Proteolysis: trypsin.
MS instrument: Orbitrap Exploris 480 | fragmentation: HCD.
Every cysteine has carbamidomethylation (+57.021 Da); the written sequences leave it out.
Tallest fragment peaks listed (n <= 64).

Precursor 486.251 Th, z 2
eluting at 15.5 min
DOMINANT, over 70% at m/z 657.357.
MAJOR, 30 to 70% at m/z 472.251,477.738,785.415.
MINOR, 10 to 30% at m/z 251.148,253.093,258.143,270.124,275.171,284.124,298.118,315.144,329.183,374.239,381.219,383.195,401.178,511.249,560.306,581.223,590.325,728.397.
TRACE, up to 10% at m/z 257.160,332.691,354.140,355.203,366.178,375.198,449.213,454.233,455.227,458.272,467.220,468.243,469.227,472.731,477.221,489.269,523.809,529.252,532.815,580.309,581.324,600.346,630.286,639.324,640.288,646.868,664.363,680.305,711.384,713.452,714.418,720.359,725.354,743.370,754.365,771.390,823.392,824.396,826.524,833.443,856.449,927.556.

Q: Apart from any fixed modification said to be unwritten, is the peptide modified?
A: None.

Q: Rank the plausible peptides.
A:
1) WGAPADVQK [99%]

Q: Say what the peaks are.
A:
mz,ion
257.160,y(2)-H2O
258.143,y(2)-NH3
275.171,y(2)
284.124,int(PAD)
315.144,b(3)
329.183,y(6)++
374.239,y(3)
383.195,int(PADV)
477.738,precursor-NH3++
489.269,y(4)
511.249,int(PADVQ)
560.306,y(5)
657.357,y(6)
728.397,y(7)
785.415,y(8)

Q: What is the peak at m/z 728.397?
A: The peak at m/z 728.397 is y(7): the last 7 residues (APADVQK), charge 1+.

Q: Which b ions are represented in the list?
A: b3.

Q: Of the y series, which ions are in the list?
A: y2, y3, y4, y5, y6, y7 and y8.

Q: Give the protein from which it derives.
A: Heat shock protein 70 family protein (MXAN_5323, Q1D1K0), residues 115 to 123.